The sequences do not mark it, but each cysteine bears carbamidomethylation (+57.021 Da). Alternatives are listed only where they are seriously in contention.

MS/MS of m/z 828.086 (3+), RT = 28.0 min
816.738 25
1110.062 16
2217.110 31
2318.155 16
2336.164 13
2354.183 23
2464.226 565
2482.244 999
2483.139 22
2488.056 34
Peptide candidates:
1. QHGAETVGNRGGLVRTASLDQSTQ, probability 60%
2. none of these, probability 40%
Fragment ions: {"prec": 2482.244, "y22": 2217.110, "y23": 2354.183, "b23-H2O": 2318.155, "b23": 2336.164}

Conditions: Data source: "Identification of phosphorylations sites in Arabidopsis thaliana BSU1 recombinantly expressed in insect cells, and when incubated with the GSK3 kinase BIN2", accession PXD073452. The sample originates from Arabidopsis thaliana. The proteins were cleaved with chymotrypsin.